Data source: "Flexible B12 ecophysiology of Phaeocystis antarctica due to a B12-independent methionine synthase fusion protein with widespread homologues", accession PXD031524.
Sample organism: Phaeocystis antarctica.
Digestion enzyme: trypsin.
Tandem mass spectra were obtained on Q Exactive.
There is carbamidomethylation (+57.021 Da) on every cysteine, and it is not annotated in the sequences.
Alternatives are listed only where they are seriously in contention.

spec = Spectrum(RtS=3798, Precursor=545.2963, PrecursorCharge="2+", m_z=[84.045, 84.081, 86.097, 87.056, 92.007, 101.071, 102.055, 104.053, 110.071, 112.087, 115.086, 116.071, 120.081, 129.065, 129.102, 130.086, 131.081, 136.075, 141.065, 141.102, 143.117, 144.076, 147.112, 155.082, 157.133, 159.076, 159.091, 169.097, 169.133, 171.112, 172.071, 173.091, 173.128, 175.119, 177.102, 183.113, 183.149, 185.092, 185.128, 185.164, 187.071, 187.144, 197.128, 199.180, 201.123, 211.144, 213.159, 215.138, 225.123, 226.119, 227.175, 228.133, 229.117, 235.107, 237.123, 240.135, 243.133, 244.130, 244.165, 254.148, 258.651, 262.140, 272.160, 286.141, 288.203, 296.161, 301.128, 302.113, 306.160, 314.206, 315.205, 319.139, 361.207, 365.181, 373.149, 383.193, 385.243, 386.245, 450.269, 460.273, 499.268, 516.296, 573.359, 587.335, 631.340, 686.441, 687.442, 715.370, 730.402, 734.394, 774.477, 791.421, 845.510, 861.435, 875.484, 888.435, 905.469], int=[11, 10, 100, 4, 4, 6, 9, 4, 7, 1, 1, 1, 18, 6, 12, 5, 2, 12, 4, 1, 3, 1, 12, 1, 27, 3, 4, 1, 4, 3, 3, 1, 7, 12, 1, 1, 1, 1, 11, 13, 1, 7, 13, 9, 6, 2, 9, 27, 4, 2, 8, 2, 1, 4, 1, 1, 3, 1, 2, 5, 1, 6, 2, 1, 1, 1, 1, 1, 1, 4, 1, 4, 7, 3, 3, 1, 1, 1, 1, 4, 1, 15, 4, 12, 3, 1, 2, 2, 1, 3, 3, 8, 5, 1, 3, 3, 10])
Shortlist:
1) ALNGFAPIMR, very high
Mods: none
Chemical formula: C49H80N14O12S
Precursor error: -1.9 ppm
Share of listed intensity explained: 44%
Measured neutral mass: 1088.578 Da
Assignments: immonium L/I 86.097, immonium N 87.056, immonium M 104.053, immonium R-NH3 112.087, immonium F 120.081, internal AP-CO 141.102, internal NG-CO 144.076, a2 157.133, internal AP 169.097, internal NG 172.071, y1 175.119, internal PI-CO 183.149, b2 185.128, internal PI 211.144, internal LN 228.133, y2 306.160, internal NGF 319.139, y4-NH3 499.268, y4 516.296, y5 587.335, y6 734.394, y7 791.421, y8-NH3 888.435, y8 905.469